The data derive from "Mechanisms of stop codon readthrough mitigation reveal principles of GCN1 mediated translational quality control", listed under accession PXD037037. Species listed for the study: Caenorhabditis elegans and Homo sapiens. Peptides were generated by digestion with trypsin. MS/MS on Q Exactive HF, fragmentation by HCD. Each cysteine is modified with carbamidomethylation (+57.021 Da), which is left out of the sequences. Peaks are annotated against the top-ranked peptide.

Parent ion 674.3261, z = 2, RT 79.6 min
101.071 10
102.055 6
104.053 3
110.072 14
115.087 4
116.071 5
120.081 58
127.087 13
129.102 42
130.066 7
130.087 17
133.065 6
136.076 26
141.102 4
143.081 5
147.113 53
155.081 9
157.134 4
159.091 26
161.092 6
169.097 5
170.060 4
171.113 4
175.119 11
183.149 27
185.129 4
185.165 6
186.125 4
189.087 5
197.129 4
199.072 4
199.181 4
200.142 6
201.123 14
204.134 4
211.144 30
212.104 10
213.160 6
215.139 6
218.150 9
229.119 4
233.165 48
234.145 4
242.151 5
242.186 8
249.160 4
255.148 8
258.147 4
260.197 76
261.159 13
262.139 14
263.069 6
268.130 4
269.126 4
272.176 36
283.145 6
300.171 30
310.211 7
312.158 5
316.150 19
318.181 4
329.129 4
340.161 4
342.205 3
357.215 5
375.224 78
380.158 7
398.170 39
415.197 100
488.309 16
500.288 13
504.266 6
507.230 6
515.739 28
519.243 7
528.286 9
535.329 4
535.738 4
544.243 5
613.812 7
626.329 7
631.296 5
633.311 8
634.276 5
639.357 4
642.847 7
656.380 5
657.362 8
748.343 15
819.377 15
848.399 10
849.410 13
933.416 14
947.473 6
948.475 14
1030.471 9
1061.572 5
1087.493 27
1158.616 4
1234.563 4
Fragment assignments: immonium E at 102.055, immonium F at 120.081, y(1)-18 at 129.102, y(1)-17 at 130.087, y(1) at 147.113, a(2) at 233.165, b(2) at 261.159, y(2) at 262.139, internal GPN at 269.126, b(3)-18 at 300.171, b(3) at 318.181, internal GPNA at 340.161, y(3)-18 at 357.215, y(3) at 375.224, internal PNAD at 398.170, y(4) at 504.266, y(9)-17^2 at 507.230, y(9)^2 at 515.739, y(10)-17^2 at 535.738, y(10)^2 at 544.243, y(5) at 633.311, y(6) at 748.343, y(7) at 819.377, y(8) at 933.416, y(9) at 1030.471, y(10) at 1087.493, y(11) at 1234.563
Sequence: IFGPNADEELDK
ID confidence: 99%
PTMs: none; Elemental formula: C59H90N14O22; Protein: 5-oxoprolinase (CELE_Y38F2AR.12, A0A9S2); Species: Caenorhabditis elegans; Neutral mass: 1346.638 Da; Residues whose order the peaks leave open: none